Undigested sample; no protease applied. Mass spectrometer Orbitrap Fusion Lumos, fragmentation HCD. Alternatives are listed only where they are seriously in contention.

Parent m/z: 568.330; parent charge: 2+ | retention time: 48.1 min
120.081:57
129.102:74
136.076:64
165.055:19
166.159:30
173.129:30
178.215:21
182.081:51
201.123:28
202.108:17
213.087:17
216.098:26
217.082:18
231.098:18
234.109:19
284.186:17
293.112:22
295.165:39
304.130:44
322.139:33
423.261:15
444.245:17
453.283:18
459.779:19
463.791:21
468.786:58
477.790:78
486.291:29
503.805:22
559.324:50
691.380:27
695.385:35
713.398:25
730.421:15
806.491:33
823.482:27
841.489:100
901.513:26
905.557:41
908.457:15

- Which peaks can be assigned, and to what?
  841.489 -> b7, 477.790 -> b8++, 136.076 -> imm Y, 468.786 -> b8-H2O++, 182.081 -> y1, 559.324 -> parent-H2O++, 905.557 -> y7, 295.165 -> y2, 695.385 -> b6-H2O, 806.491 -> y6, 173.129 -> int TV-CO, 201.123 -> int TV, 823.482 -> b7-H2O, 713.398 -> b6, 503.805 -> y8++, 453.283 -> y7++, 231.098 -> b2, 213.087 -> b2-H2O, 423.261 -> y3

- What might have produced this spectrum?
  ETVNRIKLY [99%]

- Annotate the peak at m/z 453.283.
  m/z 453.283 = y7++; the last 7 residues (VNRIKLY), charge 2+.

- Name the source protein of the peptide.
  Rab GDP dissociation inhibitor alpha (GDI1, P31150), residues 204 to 212.

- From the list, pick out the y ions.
  y1, y2, y3, y6, y7 and y8.

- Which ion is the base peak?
  Assignment for m/z 841.489: b7, i.e. the first 7 residues (ETVNRIK), charge 1+.